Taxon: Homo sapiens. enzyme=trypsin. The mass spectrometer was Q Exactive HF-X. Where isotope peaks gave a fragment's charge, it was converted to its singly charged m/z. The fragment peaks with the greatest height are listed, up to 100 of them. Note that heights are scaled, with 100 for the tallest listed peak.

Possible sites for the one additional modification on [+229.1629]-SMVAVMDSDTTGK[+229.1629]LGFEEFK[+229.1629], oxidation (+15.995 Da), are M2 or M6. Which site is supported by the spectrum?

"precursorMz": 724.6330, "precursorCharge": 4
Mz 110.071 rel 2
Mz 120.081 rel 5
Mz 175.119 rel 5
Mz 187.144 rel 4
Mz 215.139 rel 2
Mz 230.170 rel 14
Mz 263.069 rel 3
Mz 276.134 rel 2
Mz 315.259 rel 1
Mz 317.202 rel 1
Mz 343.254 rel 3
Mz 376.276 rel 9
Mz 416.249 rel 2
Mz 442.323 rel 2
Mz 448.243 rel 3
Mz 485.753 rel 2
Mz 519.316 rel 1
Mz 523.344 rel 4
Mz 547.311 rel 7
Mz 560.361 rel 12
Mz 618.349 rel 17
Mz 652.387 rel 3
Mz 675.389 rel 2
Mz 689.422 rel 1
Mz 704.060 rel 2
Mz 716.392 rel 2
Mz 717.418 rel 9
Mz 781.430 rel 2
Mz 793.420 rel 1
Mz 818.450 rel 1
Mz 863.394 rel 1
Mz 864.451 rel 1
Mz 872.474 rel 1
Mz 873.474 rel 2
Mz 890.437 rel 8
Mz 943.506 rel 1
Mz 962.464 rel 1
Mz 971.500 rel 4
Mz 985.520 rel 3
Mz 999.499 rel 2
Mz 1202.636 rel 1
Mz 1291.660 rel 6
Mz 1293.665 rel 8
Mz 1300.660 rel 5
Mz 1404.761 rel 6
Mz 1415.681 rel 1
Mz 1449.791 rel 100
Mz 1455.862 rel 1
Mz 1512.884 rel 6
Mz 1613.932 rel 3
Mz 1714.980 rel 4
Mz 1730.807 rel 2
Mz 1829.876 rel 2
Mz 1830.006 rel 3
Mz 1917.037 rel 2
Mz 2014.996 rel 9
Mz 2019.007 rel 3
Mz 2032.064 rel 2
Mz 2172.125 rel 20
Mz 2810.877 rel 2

There is a fit between b3 at 547.311, b4 at 618.349 and b5 at 717.418 and M6, and none between b3 at 547.311, b4 at 618.349 and b5 at 717.418 and M2. [+229.1629]-SMVAVM[+15.9949]DSDTTGK[+229.1629]LGFEEFK[+229.1629], with M6 as the site.

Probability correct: 0.99
Fragment ions: 618.349 [b4], 230.170 [whole tag], 717.418 [b5], 376.276 [y1], 547.311 [b3], 1512.884 [y9], 120.081 [immonium F], 523.344 [y2], 1714.980 [y11], 1613.932 [y10], 448.243 [b2], 985.520 [y6], 652.387 [y3], 1830.006 [y12], 781.430 [y4], 1917.037 [y13], 2032.064 [y14], 519.316 [a3], 864.451 [b6], 1455.862 [y8], 317.202 [b1], 689.422 [a5]